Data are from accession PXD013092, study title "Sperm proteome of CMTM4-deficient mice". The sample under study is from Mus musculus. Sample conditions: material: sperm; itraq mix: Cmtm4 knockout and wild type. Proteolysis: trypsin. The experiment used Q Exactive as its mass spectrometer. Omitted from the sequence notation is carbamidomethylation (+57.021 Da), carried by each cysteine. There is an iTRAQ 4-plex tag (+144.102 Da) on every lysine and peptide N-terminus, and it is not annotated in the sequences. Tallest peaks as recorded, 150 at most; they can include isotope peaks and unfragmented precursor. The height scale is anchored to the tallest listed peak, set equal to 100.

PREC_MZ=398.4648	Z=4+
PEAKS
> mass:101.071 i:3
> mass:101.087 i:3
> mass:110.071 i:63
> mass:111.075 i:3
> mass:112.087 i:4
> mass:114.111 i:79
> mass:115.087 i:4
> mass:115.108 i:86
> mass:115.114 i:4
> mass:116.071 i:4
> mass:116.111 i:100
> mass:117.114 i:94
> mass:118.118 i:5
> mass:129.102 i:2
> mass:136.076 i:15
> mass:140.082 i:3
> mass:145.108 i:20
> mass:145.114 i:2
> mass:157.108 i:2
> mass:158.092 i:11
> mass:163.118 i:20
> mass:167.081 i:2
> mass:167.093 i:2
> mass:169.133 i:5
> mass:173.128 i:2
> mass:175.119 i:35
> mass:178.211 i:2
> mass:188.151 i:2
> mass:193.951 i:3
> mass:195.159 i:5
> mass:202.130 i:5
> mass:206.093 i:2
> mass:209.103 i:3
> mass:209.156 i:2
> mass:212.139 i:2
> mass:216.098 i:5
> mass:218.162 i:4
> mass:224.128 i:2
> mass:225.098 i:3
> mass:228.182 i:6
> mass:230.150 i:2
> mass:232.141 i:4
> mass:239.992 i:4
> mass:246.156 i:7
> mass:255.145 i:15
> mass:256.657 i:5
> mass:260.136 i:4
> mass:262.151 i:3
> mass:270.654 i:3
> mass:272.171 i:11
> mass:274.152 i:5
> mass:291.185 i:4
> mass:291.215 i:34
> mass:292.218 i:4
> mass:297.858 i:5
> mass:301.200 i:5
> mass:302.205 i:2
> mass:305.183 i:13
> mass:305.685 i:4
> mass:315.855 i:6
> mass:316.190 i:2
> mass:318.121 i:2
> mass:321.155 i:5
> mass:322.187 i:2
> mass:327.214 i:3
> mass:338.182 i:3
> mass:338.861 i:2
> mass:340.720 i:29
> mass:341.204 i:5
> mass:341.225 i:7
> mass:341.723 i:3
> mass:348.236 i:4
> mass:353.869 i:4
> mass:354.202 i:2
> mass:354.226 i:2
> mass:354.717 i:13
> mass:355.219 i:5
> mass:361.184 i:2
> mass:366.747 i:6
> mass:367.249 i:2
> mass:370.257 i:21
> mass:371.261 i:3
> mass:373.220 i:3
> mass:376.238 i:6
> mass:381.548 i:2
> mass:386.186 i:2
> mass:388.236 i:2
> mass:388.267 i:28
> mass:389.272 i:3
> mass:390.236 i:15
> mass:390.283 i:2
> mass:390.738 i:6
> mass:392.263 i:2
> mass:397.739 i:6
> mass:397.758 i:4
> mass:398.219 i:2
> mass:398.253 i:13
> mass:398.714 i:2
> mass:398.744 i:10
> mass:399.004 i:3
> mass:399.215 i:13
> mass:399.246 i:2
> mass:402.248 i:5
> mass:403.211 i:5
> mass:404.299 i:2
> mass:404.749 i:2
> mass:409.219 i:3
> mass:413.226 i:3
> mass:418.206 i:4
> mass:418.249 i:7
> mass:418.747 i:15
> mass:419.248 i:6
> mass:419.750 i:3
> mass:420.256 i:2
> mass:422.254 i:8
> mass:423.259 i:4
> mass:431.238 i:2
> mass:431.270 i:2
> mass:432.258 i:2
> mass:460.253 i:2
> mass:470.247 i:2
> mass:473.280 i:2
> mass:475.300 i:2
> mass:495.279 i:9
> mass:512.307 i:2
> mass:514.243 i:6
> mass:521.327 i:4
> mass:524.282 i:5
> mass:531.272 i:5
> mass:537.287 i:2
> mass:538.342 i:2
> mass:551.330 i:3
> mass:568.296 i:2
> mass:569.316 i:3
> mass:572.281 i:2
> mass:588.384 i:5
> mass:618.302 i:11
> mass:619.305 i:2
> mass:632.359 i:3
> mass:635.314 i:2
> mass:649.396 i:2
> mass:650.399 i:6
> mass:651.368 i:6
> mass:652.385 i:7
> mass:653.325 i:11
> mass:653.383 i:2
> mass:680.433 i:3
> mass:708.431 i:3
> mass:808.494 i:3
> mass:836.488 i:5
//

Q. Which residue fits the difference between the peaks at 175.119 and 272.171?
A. Measured gap 97.052 versus residue mass 97.053: a match to proline (P).

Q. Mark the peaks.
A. 175.12 -> y(1) | 272.17 -> y(2) | 403.21 -> y(3) | 531.27 -> y(4) | 618.30 -> y(5) | 202.13 -> b(1) | 512.31 -> b(4) | 256.66 -> b(4)++ | 305.18 -> b(5)++ | 708.43 -> b(6) | 354.72 -> b(6)++ | 390.24 -> b(7)++ | 836.49 -> b(8) | 418.75 -> b(8)++ | 157.11 -> y(1)-H2O | 158.09 -> y(1)-NH3 | 255.15 -> y(2)-NH3 | 386.19 -> y(3)-NH3 | 514.24 -> y(4)-NH3 | 341.20 -> b(2)-NH3 | 495.28 -> b(4)-NH3 | 680.43 -> a(6) | 808.49 -> a(8) | 101.07 -> Q immonium | 110.07 -> H immonium | 112.09 -> R-NH3 immonium | 145.11 -> tag ion | 114.11 -> reporter | 115.11 -> reporter | 115.11 -> reporter | 116.11 -> reporter | 117.11 -> reporter | 111.08 -> H immonium iso1 | 118.12 -> reporter iso1 | 305.69 -> b(5)++ iso1 | 355.22 -> b(6)++ iso1 | 390.74 -> b(7)++ iso1 | 419.25 -> b(8)++ iso1 | 419.75 -> b(8)++ iso2 | 420.26 -> b(8)++ iso3 | 619.31 -> y(5) iso1

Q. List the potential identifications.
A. GRPGPVAGHSQMPR (confidence 99%)

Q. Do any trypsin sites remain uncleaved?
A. Missed sites: 0.

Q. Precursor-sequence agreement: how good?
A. The error is -1.9 ppm relative to the theoretical m/z of 398.4655.

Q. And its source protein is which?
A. Protein transport protein Sec31A (Sec31a, Q3UPL0), residues 811 to 824.

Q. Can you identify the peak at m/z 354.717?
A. What appears at m/z 354.717 is b(6)++, namely the first 6 residues (GRPGPV), charge 2+.